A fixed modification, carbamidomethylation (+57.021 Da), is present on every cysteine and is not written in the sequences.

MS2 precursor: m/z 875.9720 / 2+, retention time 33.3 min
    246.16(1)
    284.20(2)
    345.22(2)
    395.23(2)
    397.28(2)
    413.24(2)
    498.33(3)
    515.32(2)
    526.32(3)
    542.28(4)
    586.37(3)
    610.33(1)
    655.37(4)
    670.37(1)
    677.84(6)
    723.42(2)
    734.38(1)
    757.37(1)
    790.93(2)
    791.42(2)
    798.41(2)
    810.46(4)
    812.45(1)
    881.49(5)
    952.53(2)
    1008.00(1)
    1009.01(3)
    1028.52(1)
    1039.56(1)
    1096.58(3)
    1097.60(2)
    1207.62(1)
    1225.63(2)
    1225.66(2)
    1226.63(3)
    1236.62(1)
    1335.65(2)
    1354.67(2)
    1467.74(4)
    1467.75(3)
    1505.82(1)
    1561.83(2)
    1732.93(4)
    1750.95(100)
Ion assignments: 246.16: y2, 345.22: y3, 515.32: y5, 586.37: y6, 723.42: y7, 810.46: y8, 881.49: y9, 952.53: y10, 1039.56: y11, 1096.58: y12, 1225.63: y13, 1354.67: y14, 677.84: y14++, 1467.75: y15, 734.38: y15++, 790.93: y16++, 284.20: b3, 397.28: b4, 526.32: b5, 655.37: b6, 1028.52: b11, 1236.62: b13, 1505.82: b16, 1207.62: y13-H2O, 498.33: a5, 1750.95: precursor, 1226.63: y13 iso1
Best candidate: GILLEEGSAASHAGIVAR (0.99)
Molecular formula: C75H127N23O25; Intensity explained: 83%; Cleavages seen: 14 of 17; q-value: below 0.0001; Precursor neutral mass: 1749.929 Da; Order not shown by the fragments: G1-I2, G14-I15, A17-R18

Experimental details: Taxonomy: Caulobacter vibrioides NA1000. Experimental condition: strain: NA1000; material: whole cells. Protein cleavage by trypsin. These spectra were measured on timsTOF Pro.